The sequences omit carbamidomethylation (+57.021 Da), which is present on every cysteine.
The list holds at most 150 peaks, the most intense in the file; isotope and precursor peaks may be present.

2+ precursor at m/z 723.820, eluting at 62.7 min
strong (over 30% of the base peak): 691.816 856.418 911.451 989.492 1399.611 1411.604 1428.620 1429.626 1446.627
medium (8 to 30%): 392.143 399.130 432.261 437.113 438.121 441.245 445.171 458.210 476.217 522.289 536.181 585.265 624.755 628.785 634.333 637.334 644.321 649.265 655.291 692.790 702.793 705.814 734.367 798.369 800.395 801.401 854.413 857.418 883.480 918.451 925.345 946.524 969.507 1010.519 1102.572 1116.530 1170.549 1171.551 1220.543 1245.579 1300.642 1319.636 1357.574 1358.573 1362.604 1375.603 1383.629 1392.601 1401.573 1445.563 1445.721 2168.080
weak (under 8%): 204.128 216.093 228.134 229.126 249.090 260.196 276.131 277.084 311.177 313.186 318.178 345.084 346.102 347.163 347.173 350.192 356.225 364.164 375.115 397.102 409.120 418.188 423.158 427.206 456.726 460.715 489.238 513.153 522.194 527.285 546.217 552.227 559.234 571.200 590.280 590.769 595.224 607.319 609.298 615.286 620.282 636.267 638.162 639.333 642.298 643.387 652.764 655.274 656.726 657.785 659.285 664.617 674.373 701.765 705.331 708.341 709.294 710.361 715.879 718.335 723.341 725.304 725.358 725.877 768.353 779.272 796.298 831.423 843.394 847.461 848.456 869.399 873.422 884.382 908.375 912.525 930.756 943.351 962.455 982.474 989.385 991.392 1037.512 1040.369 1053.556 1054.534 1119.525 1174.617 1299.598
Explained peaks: a2 = 249.090; y2 = 260.196; b2 = 277.084; a3 = 409.120; b3 = 437.113; b3 M+1 = 438.121; y4 = 522.289; b4 = 536.181; b5-64 = 585.265; b5 = 649.265; precursor-64^2 = 691.816; y6-64 = 734.367; b6 = 796.298; y6 = 798.369; y7 = 911.451; b7 = 925.345; y8-64 = 946.524; y8 = 1010.519; b8 = 1040.369; y9 = 1170.549; y9 M+1 = 1171.551; y10 = 1299.598; precursor = 1446.627
Potential peptides:
1. M(ox)ECVLM(ox)EDFLK 90%
Elemental formula: C61H99N13O21S3 | Theoretical neutral mass: 1445.6241 Da | Share of listed intensity explained: 25% | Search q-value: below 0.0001 | Measured neutral mass: 1445.625 Da

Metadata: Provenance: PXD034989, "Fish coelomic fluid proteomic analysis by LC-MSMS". The protease here was trypsin. Data acquired on timsTOF Pro.